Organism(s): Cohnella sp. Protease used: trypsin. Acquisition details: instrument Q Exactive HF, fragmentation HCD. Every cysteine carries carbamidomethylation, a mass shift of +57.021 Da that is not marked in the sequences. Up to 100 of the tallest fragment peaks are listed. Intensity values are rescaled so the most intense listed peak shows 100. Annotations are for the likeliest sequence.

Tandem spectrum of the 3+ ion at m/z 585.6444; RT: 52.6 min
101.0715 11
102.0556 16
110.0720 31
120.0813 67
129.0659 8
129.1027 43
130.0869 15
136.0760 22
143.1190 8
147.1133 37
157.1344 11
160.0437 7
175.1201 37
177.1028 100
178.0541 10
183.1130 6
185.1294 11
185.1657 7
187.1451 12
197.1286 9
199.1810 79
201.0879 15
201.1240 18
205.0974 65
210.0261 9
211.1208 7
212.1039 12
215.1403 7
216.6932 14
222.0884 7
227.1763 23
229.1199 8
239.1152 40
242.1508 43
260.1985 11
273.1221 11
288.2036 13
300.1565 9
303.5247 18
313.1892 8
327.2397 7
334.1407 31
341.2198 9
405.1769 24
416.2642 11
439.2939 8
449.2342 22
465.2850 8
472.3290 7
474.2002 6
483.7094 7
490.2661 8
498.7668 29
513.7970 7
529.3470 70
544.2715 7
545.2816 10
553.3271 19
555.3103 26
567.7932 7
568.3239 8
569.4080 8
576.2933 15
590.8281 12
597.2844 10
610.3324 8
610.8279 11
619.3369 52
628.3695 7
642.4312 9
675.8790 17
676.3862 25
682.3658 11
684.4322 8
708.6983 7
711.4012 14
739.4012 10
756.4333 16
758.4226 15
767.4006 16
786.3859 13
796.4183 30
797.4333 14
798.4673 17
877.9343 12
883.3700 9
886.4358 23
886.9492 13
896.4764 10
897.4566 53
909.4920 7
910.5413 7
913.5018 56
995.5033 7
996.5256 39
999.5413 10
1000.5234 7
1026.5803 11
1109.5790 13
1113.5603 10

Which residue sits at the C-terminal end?
Arginine, R.

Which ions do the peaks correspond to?
y1 +R = 175.12 | y2 +I = 288.20 | y4 +GA = 416.26 | y5 +H = 553.33 | y6 +E = 682.37 | y7 +N = 796.42 | y8 +T = 897.46 | y8++ = 449.23 | y9 +V = 996.53 | y9++ = 498.77 | y10++ +I = 555.31 | y11++ +A = 590.83 | y12++ +G = 619.34 | y13++ +L = 675.88 | y14++ +A = 711.40 | b2 +GF = 205.10 | b3 +E = 334.14 | b4 +A = 405.18 | y12-H2O++ = 610.33 | y12-NH3++ = 610.83 | y15-NH3++ = 767.40 | a2 = 177.10 | internal-ALG = 242.15 | internal-ALGA = 313.19 | internal-GAIV = 341.22 | imm(E) = 102.06 | imm(H) = 110.07 | imm(F) = 120.08 | y13++ M+1 = 676.39

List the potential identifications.
- GFEALGAIVTNEHGAIR, secure, 99%